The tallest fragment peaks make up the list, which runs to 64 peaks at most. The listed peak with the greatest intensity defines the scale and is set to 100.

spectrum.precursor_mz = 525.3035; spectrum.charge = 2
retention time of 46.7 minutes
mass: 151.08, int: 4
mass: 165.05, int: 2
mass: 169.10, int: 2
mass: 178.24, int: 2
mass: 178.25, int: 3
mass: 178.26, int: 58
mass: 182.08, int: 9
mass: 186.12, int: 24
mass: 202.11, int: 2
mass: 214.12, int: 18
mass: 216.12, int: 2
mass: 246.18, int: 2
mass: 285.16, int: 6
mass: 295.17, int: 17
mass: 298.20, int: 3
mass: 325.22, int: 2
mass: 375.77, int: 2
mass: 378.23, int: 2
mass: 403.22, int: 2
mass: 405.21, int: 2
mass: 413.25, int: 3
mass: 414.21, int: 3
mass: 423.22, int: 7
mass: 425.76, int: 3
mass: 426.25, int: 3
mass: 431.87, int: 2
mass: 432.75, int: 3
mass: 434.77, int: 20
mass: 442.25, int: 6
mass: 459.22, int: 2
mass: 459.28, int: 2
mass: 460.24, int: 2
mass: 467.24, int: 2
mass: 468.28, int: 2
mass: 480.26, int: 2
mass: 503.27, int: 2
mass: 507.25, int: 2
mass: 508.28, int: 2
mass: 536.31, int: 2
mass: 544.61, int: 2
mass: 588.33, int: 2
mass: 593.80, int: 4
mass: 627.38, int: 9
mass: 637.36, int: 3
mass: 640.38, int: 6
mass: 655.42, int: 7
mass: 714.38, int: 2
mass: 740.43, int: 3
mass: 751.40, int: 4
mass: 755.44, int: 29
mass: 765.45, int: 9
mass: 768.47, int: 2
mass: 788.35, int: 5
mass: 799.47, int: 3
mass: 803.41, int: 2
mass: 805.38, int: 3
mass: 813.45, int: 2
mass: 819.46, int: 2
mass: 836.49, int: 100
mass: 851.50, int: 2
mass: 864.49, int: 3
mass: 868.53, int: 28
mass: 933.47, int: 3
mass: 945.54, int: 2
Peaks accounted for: y1 182.08 | a2 186.12 | b2 214.12 | b3 285.16 | y2 295.17 | b7++ 378.23 | y3-H2O 405.21 | b4 413.25 | y3 423.22 | b8-H2O++ 425.76 | b8-NH3++ 426.25 | b8++ 434.77 | y8-H2O++ 459.28 | y8++ 468.28 | y4 536.31 | b6 627.38 | y5 637.36 | b7 755.44 | y6 765.45 | y7-NH3 819.46 | y7 836.49 | b8-NH3 851.50 | b8 868.53
ID: NVAKTIQLY
Confidence: confident, 99%
Other candidates: -
Error: +0.7 ppm; Share of listed intensity explained: 64%; Bonds covered: 8 of 8; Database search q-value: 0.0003; From protein: Conserved oligomeric Golgi complex subunit 5 (COG5, Q9UP83); Taxon: Homo sapiens

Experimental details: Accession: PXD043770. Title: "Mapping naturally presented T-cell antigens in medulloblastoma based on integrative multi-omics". Taxon: Homo sapiens. Sample conditions: material: brain tumor tissue; clinical group: medulloblastoma; extract: HLA class I immunoprecipitation (W6/32). Digestion protocol: none (no protease). Note that the data were acquired on Orbitrap Fusion Lumos with CID fragmentation.